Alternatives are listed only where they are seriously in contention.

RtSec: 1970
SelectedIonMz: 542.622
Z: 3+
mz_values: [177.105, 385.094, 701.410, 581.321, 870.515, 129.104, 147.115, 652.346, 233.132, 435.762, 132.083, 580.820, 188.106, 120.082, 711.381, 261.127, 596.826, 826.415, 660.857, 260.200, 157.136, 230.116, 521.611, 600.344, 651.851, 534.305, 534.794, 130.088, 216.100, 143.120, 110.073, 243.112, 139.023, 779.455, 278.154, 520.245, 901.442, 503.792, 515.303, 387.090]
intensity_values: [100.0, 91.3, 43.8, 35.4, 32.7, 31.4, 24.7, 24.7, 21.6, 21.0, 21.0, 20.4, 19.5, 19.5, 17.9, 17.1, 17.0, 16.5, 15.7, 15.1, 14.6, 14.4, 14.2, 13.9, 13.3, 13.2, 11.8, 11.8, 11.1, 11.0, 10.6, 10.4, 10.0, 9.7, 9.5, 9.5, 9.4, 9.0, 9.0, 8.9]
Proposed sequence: [+57.0215]-FTQADGAVDKFNKK
Confidence: unlikely, 35%
Matched peaks:
  120.082 F immonium
  129.104 y1-18
  130.088 y1-17
  147.115 y1
  177.105 a1
  278.154 a2
  503.792 y9(2+)
  596.826 y11(2+)
  651.851 y12-18(2+)
  652.346 y12-17(2+)
  660.857 y12(2+)
  711.381 y13(2+)
  779.455 y6

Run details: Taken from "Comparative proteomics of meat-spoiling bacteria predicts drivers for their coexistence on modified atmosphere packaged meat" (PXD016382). Sample details: material: bacterial cells; medium: meat simulation medium; time: exponential growth phase. The proteins underwent trypsin digestion. Precursors were fragmented using HCD; instrument: Q Exactive HF-X.